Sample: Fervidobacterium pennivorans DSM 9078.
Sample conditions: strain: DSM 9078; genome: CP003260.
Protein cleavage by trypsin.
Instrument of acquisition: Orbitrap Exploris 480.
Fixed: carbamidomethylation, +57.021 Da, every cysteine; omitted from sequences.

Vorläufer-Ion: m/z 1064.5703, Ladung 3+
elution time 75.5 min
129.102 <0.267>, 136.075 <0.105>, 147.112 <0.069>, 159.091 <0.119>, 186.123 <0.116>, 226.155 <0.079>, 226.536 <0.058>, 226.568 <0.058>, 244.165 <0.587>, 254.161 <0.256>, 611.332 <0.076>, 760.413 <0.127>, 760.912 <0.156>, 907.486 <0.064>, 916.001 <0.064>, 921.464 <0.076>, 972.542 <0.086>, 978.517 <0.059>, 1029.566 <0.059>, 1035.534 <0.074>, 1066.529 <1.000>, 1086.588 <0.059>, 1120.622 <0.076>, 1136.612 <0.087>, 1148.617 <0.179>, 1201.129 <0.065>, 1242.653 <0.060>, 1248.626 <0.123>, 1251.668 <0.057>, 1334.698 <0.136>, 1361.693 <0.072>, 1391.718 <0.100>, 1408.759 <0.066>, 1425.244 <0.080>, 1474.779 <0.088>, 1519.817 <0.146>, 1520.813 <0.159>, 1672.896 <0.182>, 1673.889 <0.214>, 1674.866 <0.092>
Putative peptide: PRPPYPAQAGLWGKPTLINNVETYANVPK (high, 99%)
PTMs: none | Error: -1.2 ppm | Explained intensity: 73% | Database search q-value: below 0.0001 | Protein's organism: Fervidobacterium pennivorans | Residues the ladder does not order: P1-R2, P3-Y5, A7-Q8, P15-T16, E22-N26
Matched peaks:
129.102 <0.267> (y1-H2O), 136.075 <0.105> (imm Y), 147.112 <0.069> (y1), 159.091 <0.119> (imm W), 186.123 <0.116> (internal GK), 226.155 <0.079> (y2-H2O), 226.536 <0.058> (unassigned), 226.568 <0.058> (unassigned), 244.165 <0.587> (y2), 254.161 <0.256> (b2), 611.332 <0.076> (b5), 760.413 <0.127> (b14++), 760.912 <0.156> (b14++ 13C), 907.486 <0.064> (b8), 916.001 <0.064> (b17++), 921.464 <0.076> (y8), 972.542 <0.086> (b18++), 978.517 <0.059> (b9), 1029.566 <0.059> (b19++), 1035.534 <0.074> (b10), 1066.529 <1.000> (unassigned), 1086.588 <0.059> (b20++), 1120.622 <0.076> (a11), 1136.612 <0.087> (unassigned), 1148.617 <0.179> (b11), 1201.129 <0.065> (unassigned), 1242.653 <0.060> (y23++), 1248.626 <0.123> (y11), 1251.668 <0.057> (unassigned), 1334.698 <0.136> (b12), 1361.693 <0.072> (y12), 1391.718 <0.100> (b13), 1408.759 <0.066> (unassigned), 1425.244 <0.080> (b26++), 1474.779 <0.088> (y13), 1519.817 <0.146> (b14), 1520.813 <0.159> (b14 13C), 1672.896 <0.182> (y15), 1673.889 <0.214> (y15 13C), 1674.866 <0.092> (unassigned)